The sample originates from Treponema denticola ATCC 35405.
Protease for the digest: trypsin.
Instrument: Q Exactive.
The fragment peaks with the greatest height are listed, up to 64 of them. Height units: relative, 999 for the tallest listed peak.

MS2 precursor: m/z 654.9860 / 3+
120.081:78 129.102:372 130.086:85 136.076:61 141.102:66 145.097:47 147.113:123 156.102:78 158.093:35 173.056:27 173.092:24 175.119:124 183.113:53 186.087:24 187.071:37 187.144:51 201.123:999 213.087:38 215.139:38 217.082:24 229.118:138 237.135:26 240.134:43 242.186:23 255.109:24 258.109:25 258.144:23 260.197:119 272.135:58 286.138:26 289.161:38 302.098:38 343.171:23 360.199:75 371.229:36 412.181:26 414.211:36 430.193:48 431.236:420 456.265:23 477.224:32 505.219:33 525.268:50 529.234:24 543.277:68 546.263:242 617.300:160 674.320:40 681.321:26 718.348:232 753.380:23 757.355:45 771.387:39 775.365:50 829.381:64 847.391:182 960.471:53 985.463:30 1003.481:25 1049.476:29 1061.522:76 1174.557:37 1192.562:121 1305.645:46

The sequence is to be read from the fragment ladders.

With a charge of 3+, the precursor at m/z 654.9860 amounts to 1961.936 Da as a neutral molecule.

y fragments, read from the C-terminus, starting with one water and one proton (19.018):
y1 175.119: +156.101 = R
y2 289.161: +114.042 = N
y3 360.199: +71.038 = A
y4 431.236: +71.037 = A
y5 546.263: +115.027 = D
y6 617.300: +71.037 = A
y7 718.348: +101.048 = T
y8 847.391: +129.043 = E
y9 960.471: +113.080 = L/I
y10 1061.522: +101.051 = T
y11 1192.562: +131.040 = M
y12 1305.645: +113.083 = L/I
End of the y ladder to MH+: 657.30 = an open gap

b ladder, read from the N-terminal end, beginning with a proton (1.007):
b2 229.118: +228.111 = possibly D + L/I, or E + V, or M + P
b3 286.138: +57.020 = G
b 771.387: +485.249 = an open gap
b 1003.481: +232.094 = possibly M + T

The complement of y 1305.645 lies 372.17 from b 286.138: tentatively W + W

That gives (228.111 Da)G(372.17 Da)LMTLETADAANR; these steps do not settle the rest. I and L are not distinguished.

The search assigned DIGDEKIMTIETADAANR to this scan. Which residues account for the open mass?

228.111 Da is DI, whose residues add up to 228.111.
372.17 Da is DEK, whose residues add up to 372.164.
The whole peptide comes to 1961.936 Da, against 1961.936 measured.

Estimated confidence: 99%
Fragment assignments: 201.123 a2; 431.236 y4; 546.263 y5; 718.348 y7; 847.391 y8; 617.300 y6; 229.118 b2; 175.119 y1; 1192.562 y11; 1061.522 y10; 360.199 y3; 829.381 y8-H2O; 272.135 y2-NH3; 960.471 y9; 187.144 int(TI-CO); 430.193 int(GDEK); 145.097 int(TA-CO); 1305.645 y12; 771.387 b7; 289.161 y2; 215.139 int(TI); 302.098 int(GDE); 1174.557 y11-H2O; 187.071 int(AD); 414.211 y4-NH3; 371.229 int(EKI); 158.093 y1-NH3; 985.463 b9-H2O; 173.056 int(GD); 286.138 b3; 1003.481 b9; 258.109 int(ADA); 529.234 y5-NH3; 173.092 int(TA); 186.087 int(AN); 258.144 a3; 753.380 b7-H2O; 343.171 y3-NH3; 242.186 int(KI)